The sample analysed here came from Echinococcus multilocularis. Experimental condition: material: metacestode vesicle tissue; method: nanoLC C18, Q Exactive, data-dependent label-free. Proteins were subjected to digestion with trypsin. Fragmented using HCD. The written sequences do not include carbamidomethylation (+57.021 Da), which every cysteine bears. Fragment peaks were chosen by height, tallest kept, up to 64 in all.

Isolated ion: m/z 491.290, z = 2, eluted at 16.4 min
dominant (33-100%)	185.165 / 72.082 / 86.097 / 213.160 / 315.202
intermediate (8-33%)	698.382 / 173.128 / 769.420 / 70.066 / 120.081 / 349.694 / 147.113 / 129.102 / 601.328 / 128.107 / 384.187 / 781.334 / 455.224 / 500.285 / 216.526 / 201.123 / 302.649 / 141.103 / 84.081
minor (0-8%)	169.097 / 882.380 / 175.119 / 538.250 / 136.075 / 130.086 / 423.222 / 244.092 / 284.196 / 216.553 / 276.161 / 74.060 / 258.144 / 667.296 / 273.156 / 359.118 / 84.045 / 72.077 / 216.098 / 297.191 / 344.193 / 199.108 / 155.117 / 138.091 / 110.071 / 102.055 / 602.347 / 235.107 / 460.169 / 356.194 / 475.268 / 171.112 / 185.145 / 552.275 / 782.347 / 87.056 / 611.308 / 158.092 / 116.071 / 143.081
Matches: {"VIAPTGQPAK": "firm"}
Modified residues: none; Theoretical neutral mass: 980.5655 Da; Explained intensity: 72%; Backbone bonds with an ion: 6 of 9; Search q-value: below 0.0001; Organism: Echinococcus multilocularis; Neutral mass: 980.565 Da
Matched peaks: a2 at 185.165, imm V at 72.082, imm L/I at 86.097, b2 at 213.160, y3 at 315.202, y7 at 698.382, y8 at 769.420, imm P at 70.066, y7++ at 349.694, y1 at 147.113, y1-H2O at 129.102, y6 at 601.328, internal PTGQ at 384.187, y5 at 500.285, y2-NH3 at 201.123, internal AP-CO at 141.103, imm K-NH3 at 84.081, internal AP at 169.097, y1-NH3 at 130.086, b3 at 284.196, imm T at 74.060, imm Q-NH3 at 84.045, y3-H2O at 297.191, internal PT at 199.108, internal PT-CO at 171.112, internal PTGQPA at 552.275
Another precursor seems to contribute: VTNEDFEK, 2+, precursor 491.23. Ions: y3 at 423.222, y4 at 538.250, y5 at 667.296, y6 at 781.334, y7 at 882.380